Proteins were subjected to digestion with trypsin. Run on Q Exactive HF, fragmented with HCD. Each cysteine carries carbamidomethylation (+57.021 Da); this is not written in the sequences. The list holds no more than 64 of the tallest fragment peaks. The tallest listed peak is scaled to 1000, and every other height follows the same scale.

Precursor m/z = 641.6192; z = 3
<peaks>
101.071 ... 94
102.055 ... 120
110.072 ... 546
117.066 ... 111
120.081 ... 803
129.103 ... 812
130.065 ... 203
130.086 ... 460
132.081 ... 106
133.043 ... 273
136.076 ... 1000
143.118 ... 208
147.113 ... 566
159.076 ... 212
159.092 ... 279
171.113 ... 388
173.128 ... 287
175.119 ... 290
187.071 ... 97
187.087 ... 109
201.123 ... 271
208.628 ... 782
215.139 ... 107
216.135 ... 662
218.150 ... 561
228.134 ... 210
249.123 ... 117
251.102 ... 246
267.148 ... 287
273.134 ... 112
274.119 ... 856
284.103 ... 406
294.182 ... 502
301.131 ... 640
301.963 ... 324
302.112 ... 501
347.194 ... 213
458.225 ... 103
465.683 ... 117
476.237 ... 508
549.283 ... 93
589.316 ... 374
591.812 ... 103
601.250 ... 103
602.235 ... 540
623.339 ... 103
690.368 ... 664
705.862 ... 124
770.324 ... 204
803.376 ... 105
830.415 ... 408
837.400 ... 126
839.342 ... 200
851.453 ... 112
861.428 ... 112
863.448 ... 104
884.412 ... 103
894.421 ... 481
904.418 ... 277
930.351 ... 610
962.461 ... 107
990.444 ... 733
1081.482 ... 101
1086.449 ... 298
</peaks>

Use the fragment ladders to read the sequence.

The precursor appears at m/z 641.6192 with charge 3+; its neutral mass is 1921.836 Da.

Beginning at water plus a proton (19.018), read the y ions from the C-terminus:
y1 147.113: +128.095 = K
y2 218.150: +71.037 = A
y3 347.194: +129.044 = E
y4 476.237: +129.043 = E
y5 589.316: +113.079 = L/I
y6 690.368: +101.052 = T
y7 837.400: +147.032 = M(+15.99)
y8 894.421: +57.021 = G
Whole peptide (MH+) minus the last y ion: 1028.42 = a stretch of undetermined residues

Beginning at a proton (1.007), read the b ions from the N-terminus:
b2 302.112: +301.105 = a gap that could be D + W
b4 602.235: +300.123 = a gap that could be H + Y, or N + W
b6 770.324: +168.089 = a gap that could be A + P
b7 930.351: +160.027 = C(+57.02)
b(n) 1086.449: +156.098 = a gap that could be R, or G + V

The complement of y 894.421 lies 99.08 from b 930.351: V

Putting the steps together: (301.105 Da)(300.123 Da)(168.089 Da)CVGM[Oxidation]TLEEAK. This is not a full sequence. Any L could be I.

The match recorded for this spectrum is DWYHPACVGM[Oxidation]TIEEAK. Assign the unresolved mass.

301.105: DW, 301.106 by calculation
300.123: YH, 300.122 by calculation
168.089: PA, 168.090 by calculation
The whole peptide comes to 1921.834 Da, against 1921.836 measured.

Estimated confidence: 0.99
Interpreted peaks: 102.055 is imm. E; 110.072 is imm. H; 129.103 is y1-H2O; 130.086 is y1-NH3; 133.043 is imm. C(cam); 136.076 is imm. Y; 147.113 is y1; 159.092 is imm. W; 201.123 is y2-NH3; 215.139 is internal-TI; 218.150 is y2; 273.134 is internal-YH-CO; 274.119 is a2; 284.103 is b2-H2O; 301.131 is internal-YH; 302.112 is b2; 347.194 is y3; 458.225 is y4-H2O; 465.683 is b7++; 476.237 is y4; 589.316 is y5; 602.235 is b4; 690.368 is y6; 770.324 is b6; 837.400 is y7; 894.421 is y8; 904.418 is y15++; 930.351 is b7; 1086.449 is b9